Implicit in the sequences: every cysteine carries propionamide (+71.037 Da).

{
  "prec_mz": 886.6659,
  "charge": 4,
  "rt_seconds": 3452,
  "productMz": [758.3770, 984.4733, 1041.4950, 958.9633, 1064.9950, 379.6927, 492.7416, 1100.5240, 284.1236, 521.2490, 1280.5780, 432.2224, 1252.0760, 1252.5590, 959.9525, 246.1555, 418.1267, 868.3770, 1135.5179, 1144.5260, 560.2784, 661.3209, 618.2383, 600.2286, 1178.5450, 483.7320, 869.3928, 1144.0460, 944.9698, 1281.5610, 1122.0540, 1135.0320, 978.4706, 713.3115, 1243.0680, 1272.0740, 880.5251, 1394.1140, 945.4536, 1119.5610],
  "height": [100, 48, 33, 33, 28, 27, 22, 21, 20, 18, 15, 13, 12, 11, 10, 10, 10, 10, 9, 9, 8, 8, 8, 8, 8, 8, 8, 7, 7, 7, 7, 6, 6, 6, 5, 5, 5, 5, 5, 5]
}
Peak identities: y2 +AR (246.1555), y4 +GE (432.2224), y5 +Q (560.2784), y6 +T (661.3209), y7 +P (758.3770), y7(2+) (379.6927), y9 +PE (984.4733), y9(2+) (492.7416), y10 +G (1041.4950), y10(2+) (521.2490), b3 +[Acetyl]-MED (418.1267), b5 +VT (618.2383), b7 +LH (868.3770), b16(2+) (958.9633), b18(2+) +PD (1064.9950), b19(2+) +A (1100.5240), b20(2+) +S (1144.0460), b22(2+) +SE (1252.0760), b23(2+) +G (1280.5780), y9-18(2+) (483.7320), b5-18 (600.2286), b6-18 (713.3115), b20-18(2+) (1135.0320), b20-17(2+) (1135.5179), b21-18(2+) (1178.5450), b22-18(2+) (1243.0680), b23-17(2+) (1272.0740), int. PDA (284.1236)
Putative IDs:
* [Acetyl]-MEDVTLHIVERPYSGFPDASSEGPEPTQGEAR	90%
Intensity explained: 86%
Bond coverage: 14 of 31
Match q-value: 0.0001
From protein: Caveolae-associated protein 1 (Cavin1, O54724)
Protein's organism: Mus musculus
Neutral mass: 3542.634 Da

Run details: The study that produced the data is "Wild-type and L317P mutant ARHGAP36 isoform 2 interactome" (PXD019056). Sample from Mus musculus. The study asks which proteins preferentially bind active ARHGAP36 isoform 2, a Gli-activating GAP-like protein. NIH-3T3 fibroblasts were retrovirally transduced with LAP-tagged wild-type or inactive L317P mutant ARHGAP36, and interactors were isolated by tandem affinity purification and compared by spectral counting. Sample conditions: strain: NIH-3T3; material: fibroblast cells; treatment: retroviral transduction of ARHGAP36-LAP; time: 24 hours after transduction; medium: DMEM with 10% calf serum; extract: LAP tandem affinity purification (anti-GFP and S-protein beads), on-bead digest. The sample was digested using trypsin.